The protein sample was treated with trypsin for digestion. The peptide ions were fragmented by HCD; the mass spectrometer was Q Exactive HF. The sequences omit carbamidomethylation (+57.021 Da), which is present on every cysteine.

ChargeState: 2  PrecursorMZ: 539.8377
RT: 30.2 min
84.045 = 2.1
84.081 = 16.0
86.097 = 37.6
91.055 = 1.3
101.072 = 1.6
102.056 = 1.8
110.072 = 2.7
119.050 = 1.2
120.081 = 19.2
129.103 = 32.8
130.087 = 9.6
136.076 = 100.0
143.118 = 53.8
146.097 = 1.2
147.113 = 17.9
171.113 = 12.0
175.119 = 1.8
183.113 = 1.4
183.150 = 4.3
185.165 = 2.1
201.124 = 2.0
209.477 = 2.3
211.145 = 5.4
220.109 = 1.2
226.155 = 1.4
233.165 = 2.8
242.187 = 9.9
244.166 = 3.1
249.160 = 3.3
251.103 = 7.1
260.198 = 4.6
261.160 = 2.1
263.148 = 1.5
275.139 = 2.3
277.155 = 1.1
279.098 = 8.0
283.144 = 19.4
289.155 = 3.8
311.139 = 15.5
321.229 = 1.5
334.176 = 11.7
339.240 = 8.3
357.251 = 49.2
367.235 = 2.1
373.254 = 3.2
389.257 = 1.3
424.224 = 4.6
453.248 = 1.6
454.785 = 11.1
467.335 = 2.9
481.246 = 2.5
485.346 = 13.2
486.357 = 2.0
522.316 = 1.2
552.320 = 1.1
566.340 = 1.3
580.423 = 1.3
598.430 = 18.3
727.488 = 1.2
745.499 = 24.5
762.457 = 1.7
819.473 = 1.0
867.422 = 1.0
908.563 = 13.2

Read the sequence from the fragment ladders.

The precursor, m/z 539.8377 with charge state 2+, has neutral mass 1077.661 Da.

y ions: C-terminus first, starting mass water plus a proton (19.018):
y1 147.113: +128.095 = K
y2 260.198: +113.085 = L/I
y3 357.251: +97.053 = P
y4 485.346: +128.095 = K
y5 598.430: +113.084 = L/I
y6 745.499: +147.069 = F
y7 908.563: +163.064 = Y
What remains between the final y ion and the whole peptide (MH+)? 170.11 = perhaps A + V, or G + L/I (order unknown)

b series, reading in from the N-terminus, initial value a proton (1.007):
b2 171.113: +170.106 = perhaps A + V, or G + L/I (order unknown)
b3 334.176: +163.063 = Y
b4 481.246: +147.070 = F
b? 819.473: +338.227 = an open gap
Difference between MH+ less water and the last b ion: 241.18 = perhaps K + L/I (order unknown)

Together the steps give [170.106 Da]YFLKPLK, with each open stretch written as its mass. Any L could be I.

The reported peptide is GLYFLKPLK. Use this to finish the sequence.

The gap of 170.106 is GL, calculated 170.106.
Calculated mass 1077.659 Da; observed 1077.661 Da.

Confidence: firm, 99%
Fragment matches: {"immonium Y": 136.076, "a2": 143.118, "y3": 357.251, "immonium L/I": 86.097, "y1-H2O": 129.103, "y6": 745.499, "int(YF-CO)": 283.144, "immonium F": 120.081, "y5": 598.430, "y1": 147.113, "immonium K-NH3": 84.081, "int(YF)": 311.139, "y7": 908.563, "y4": 485.346, "b2": 171.113, "b3": 334.176, "y7++": 454.785, "y2-H2O": 242.187, "y1-NH3": 130.087, "y3-H2O": 339.240, "int(PL)": 211.145, "y2": 260.198, "int(LYF)": 424.224, "int(PL-CO)": 183.150, "int(LY-CO)": 249.160, "y6++": 373.254, "y4-H2O": 467.335, "int(FL-CO)": 233.165, "b4": 481.246, "int(FL)": 261.160, "a4": 453.248, "int(KP)": 226.155, "int(FLK)": 389.257, "int(YFLK)": 552.320, "int(LY)": 277.155, "b7": 819.473}